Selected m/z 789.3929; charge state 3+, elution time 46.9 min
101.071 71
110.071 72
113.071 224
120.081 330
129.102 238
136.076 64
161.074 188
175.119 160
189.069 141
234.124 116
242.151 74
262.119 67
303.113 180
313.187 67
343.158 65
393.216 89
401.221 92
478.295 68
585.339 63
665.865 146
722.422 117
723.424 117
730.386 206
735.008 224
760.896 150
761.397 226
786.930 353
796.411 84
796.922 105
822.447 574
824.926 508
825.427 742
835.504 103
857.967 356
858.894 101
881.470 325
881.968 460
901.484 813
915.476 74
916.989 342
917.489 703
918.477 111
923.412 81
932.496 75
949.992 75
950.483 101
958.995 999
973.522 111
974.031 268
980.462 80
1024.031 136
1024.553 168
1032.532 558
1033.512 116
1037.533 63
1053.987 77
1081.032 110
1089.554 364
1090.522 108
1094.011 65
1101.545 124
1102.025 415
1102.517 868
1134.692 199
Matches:
1. GMNFDSAALELFIHRVSESSR - very strong
Formula: C102H160N30O33S
Monoisotopic mass: 2365.1485 Da
Explained intensity: 41%
Cleavages seen: 10 of 20
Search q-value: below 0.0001
Measured neutral mass: 2365.157 Da
Fragment ions:
110.07	imm. H
120.08	imm. F
161.07	a2
175.12	y1
189.07	b2
234.12	internal NF-CO
262.12	internal NF
303.11	b3
665.87	y11^2
730.39	y12^2
786.93	y13^2
822.45	y14^2
857.97	y15^2
901.48	y16^2
949.99	y17-H2O^2
950.48	y17-NH3^2
959.00	y17^2
1032.53	y18^2
1081.03	y19-NH3^2
1089.55	y19^2

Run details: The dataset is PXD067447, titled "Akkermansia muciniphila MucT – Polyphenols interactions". The biological material was derived from Akkermansia muciniphila ATCC BAA-835. Sample details: strain: MucT (ATCC BAA-835); material: cells; medium: basal medium; treatment: vehicle control; time: 21 h. Cleavage enzyme: trypsin. The mass spectrometer used was Orbitrap Exploris 480, with HCD as the fragmentation method.